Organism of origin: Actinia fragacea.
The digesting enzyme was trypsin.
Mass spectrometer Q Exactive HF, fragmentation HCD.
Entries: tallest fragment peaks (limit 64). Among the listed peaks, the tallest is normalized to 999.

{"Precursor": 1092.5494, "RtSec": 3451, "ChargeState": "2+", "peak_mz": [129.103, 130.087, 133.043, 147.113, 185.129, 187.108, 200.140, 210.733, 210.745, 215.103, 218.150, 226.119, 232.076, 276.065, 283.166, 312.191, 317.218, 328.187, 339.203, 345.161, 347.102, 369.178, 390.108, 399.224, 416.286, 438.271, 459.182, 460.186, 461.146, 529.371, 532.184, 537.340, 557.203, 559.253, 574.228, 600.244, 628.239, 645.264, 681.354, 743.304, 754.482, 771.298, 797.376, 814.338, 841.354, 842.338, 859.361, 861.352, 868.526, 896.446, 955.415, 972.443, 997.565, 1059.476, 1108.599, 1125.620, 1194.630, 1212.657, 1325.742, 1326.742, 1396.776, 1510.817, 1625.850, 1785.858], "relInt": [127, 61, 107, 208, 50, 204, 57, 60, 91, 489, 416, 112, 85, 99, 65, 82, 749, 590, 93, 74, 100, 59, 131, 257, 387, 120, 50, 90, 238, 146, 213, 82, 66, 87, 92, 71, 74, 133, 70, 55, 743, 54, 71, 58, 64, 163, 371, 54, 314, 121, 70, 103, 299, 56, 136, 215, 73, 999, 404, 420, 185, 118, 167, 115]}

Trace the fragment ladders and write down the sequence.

The precursor ion (m/z 1092.5494, charge 2+) has a neutral mass of 2183.084 Da.

The y-ion series, read from the C-terminus, with a start of 19.018 (water plus a proton):
y1 147.113: +128.095 = K
y2 218.150: +71.037 = A
y3 317.218: +99.068 = V
y4 416.286: +99.068 = V
y5 529.371: +113.085 = L/I
y7 754.482: +225.111 = possibly P + Q (order not shown)
y8 868.526: +114.044 = N
y9 997.565: +129.039 = E
y10 1125.620: +128.055 = Q
y11 1212.657: +87.037 = S
y12 1325.742: +113.085 = L/I
y13 1396.776: +71.034 = A
y14 1510.817: +114.041 = N
y15 1625.850: +115.033 = D
From the end of the y ladder to the whole peptide (MH+): 558.24 = a stretch of undetermined residues

b series, N-terminal end first, starting from the mass of a proton (1.007):
b2 215.103: +214.096 = possibly D + V (order not shown)
b3 328.187: +113.084 = L/I
b4 399.224: +71.037 = A
b5 559.253: +160.029 = C(+57.02)
b 859.361: +300.108 = possibly H + Y, or N + W (order not shown)
b 972.443: +113.082 = L/I
b 1059.476: +87.033 = S

Sequence with mass gaps: [gap 214.096]LAC[Carbamidomethyl]DNALSQEN[gap 225.111]LVVAK. L stands for leucine or isoleucine, which have the same mass.

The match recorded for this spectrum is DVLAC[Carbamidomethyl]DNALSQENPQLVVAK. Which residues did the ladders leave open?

214.096 = DV (calculated 214.095)
225.111 = PQ (calculated 225.111)
Peptide mass: 2183.089 Da (calculated).

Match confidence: 99%
Explained peaks: 147.113 [y1] | 218.150 [y2] | 317.218 [y3] | 416.286 [y4] | 529.371 [y5] | 754.482 [y7] | 868.526 [y8] | 997.565 [y9] | 1125.620 [y10] | 1212.657 [y11] | 1325.742 [y12] | 1396.776 [y13] | 1510.817 [y14] | 1625.850 [y15] | 215.103 [b2] | 328.187 [b3] | 399.224 [b4] | 559.253 [b5] | 859.361 [b8] | 972.443 [b9] | 1059.476 [b10] | 129.103 [y1-H2O] | 130.087 [y1-NH3] | 200.140 [y2-H2O] | 1108.599 [y10-NH3] | 771.298 [b7-NH3] | 841.354 [b8-H2O] | 842.338 [b8-NH3] | 955.415 [b9-NH3] | 187.108 [a2] | 185.129 [LA internal] | 226.119 [PQ internal] | 232.076 [AC[Carbamidomethyl] internal] | 276.065 [C[Carbamidomethyl]D internal] | 339.203 [PQL internal] | 345.161 [LAC[Carbamidomethyl] internal] | 347.102 [AC[Carbamidomethyl]D internal] | 390.108 [C[Carbamidomethyl]DN internal] | 438.271 [PQLV internal] | 459.182 [SQEN internal] | 460.186 [LAC[Carbamidomethyl]D internal] | 461.146 [AC[Carbamidomethyl]DN internal] | 537.340 [PQLVV internal] | 133.043 [C(cam) immonium] | 1326.742 [y12 M+1]